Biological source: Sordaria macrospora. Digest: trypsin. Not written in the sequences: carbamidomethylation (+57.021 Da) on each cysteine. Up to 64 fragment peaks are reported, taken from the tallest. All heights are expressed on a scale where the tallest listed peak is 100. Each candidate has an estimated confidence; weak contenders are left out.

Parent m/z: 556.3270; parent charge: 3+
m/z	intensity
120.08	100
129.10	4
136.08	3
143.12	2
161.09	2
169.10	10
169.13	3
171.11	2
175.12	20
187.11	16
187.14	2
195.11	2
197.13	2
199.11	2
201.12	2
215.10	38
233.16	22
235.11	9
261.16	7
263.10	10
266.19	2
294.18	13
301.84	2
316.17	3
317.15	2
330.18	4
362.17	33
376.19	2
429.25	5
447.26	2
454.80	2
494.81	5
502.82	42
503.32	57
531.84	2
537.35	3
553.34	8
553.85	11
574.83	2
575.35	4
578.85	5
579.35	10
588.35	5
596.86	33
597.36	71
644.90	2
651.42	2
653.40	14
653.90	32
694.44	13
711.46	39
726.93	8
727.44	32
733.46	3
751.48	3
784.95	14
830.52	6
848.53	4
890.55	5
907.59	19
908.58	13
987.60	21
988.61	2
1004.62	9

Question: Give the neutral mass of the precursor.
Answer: It is 1665.959 Da, since (m/z − 1.00728) × 3 gives that value.

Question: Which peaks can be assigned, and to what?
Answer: {"120.08": "imm. F", "143.12": "internal GL-CO", "169.13": "internal PV-CO", "171.11": "internal GL", "175.12": "y1", "187.11": "a2", "195.11": "internal PP", "197.13": "internal PV", "199.11": "internal TP", "201.12": "internal LS", "215.10": "b2", "233.16": "internal FL-CO", "235.11": "internal DF-CO", "261.16": "internal FL", "263.10": "internal DF", "294.18": "internal PPV", "362.17": "b3", "376.19": "internal DFL", "502.82": "y9 2+", "537.35": "internal PGLLR", "553.34": "y10 2+", "588.35": "y11-NH3 2+", "596.86": "y11 2+", "653.40": "y12 2+", "694.44": "y6-NH3", "711.46": "y6", "726.93": "y13 2+", "890.55": "y8-NH3"}

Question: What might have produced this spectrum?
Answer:
* VDFLSTPPVPGLLRR: 99%